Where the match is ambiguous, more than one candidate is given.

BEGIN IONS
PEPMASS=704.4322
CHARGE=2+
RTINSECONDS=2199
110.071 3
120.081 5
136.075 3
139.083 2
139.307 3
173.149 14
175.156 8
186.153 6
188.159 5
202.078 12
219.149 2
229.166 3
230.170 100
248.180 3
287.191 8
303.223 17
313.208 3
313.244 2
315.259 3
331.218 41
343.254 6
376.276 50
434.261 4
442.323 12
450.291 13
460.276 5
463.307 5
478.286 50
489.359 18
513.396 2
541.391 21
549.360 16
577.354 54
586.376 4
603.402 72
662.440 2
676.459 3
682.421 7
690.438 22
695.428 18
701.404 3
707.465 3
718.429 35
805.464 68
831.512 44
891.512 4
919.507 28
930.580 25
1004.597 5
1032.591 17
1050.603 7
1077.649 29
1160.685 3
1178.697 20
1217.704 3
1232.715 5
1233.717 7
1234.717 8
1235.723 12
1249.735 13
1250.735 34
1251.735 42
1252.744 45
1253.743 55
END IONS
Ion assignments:
y1 +K[TMT6plex] 376.276
y2 +L 489.359
y3 +N 603.402
y4 +D 718.429
y5 +L 831.512
y6 +V 930.580
y7 +F 1077.649
b1 +[TMT6plex]-T 331.218
b2 +F 478.286
b3 +V 577.354
b4 +L 690.438
b5 +D 805.464
b6 +N 919.507
b7 +L 1032.591
y3-NH3 586.376
y4-NH3 701.404
b2-H2O 460.276
a1 303.223
a2 450.291
a3 549.360
a4 662.440
a6 891.512
a7 1004.597
parent-H2O 2+ 695.428
immonium F 120.081
tag ion 230.170
Sequence: [TMT6plex]-TFVLDNLK[TMT6plex] [high]
PTMs: a TMT 6/10/11-plex tag on the N-terminus and a TMT 6/10/11-plex tag on K8; Molecular formula: C60[13C]8H112N12[15N]2O17; Theoretical neutral mass: 1406.8539 Da; Precursor error: -2.9 ppm; Matched intensity: 65%; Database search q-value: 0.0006; From protein: Alpha-2-macroglobulin domain-containing protein (EU348_02905, A0A411DIF3); Precursor neutral mass: 1406.850 Da; Stretches of unproven order: none

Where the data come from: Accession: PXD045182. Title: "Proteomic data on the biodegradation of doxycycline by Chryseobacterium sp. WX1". Organism of origin: Chryseobacterium sp. P567. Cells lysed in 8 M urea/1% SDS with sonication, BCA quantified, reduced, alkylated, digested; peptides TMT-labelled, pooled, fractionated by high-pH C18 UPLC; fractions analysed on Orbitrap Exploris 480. The protein sample was treated with trypsin for digestion. MS instrument: Orbitrap Exploris 480 | fragmentation: HCD.